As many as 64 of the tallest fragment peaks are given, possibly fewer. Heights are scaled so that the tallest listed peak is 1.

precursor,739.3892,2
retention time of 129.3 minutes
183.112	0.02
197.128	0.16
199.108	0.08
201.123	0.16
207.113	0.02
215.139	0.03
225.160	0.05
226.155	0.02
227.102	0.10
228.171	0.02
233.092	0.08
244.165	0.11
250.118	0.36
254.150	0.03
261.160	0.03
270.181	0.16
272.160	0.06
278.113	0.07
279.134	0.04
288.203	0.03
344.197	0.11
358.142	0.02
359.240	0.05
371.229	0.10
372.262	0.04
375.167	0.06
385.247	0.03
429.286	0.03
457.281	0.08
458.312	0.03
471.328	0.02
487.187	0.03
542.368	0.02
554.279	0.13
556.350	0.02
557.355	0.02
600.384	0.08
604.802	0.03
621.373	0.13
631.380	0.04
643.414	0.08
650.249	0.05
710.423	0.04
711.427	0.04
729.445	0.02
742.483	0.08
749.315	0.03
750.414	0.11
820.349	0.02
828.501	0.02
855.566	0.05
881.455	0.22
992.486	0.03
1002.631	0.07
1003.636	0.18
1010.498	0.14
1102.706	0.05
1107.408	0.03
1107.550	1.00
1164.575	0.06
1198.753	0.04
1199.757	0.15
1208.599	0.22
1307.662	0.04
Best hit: GIVTPEMEYVAIR (firm)
Theoretical neutral mass: 1476.7647 Da
Bond coverage: 10 of 12
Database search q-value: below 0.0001
Source protein: Phosphomethylpyrimidine synthase (thiC, Q8KCH9)
Location: 121-133
Taxon: Chlorobaculum tepidum
Annotation: 1107.550 y9, 881.455 y7, 1208.599 y10, 201.123 internal VT, 270.181 b3, 1010.498 y8, 621.373 y5, 554.279 y9++, 750.414 y6, 227.102 internal PE, 371.229 b4, 199.108 internal TP, 359.240 y3, 650.249 internal PEMEY, 1307.662 y11, 458.312 y4, 749.315 internal PEMEYV, 288.203 y2, 604.802 y10++, 487.187 internal PEME, 992.486 y8-H2O, 183.112 internal VT-H2O, 358.142 internal PEM
Another precursor seems to contribute: NYPVFLVTAVKPK (2+), giving 244.165 y2, 278.113 b2, 372.262 y3, 375.167 b3, 471.328 y4, 542.368 y5, 643.414 y6, 742.483 y7, 855.566 y8, 1002.631 y9, 1198.753 y11

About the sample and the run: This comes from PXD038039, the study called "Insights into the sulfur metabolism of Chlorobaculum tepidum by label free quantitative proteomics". Sample organism: Chlorobaculum tepidum TLS. Conditions of this sample: material: whole cell lysate; time: 40 hours post incubation. Digest: trypsin. Which fragmentation method? HCD.